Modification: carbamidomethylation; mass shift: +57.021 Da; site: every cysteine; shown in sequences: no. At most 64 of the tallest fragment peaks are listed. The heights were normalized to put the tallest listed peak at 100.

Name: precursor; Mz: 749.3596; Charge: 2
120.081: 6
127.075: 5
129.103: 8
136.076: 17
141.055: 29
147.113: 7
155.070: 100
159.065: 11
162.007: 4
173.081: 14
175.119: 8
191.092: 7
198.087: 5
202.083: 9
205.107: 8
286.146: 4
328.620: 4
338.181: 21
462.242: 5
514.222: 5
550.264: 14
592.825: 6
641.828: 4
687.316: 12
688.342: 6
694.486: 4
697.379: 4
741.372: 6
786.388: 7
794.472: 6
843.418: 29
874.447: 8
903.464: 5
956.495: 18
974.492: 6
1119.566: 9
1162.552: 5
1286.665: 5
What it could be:
- GSAYYLGVHPDYR [99%]
Molecular formula: C69H96N18O20 | Backbone bonds with an ion: 8 of 12 | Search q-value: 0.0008 | Order not fixed by the main ion series: G1-Y4, P10-D11
Matched peaks:
y(1)	175.12
y(2)	338.18
y(4)	550.26
y(5)	687.32
y(6)	786.39
y(7)	843.42
y(8)	956.50
y(9)	1119.57
b(3)-H2O	198.09
imm(Y)	136.08

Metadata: The peptides come from proteins digested with trypsin. Spectra were recorded on LTQ Orbitrap Elite using HCD fragmentation.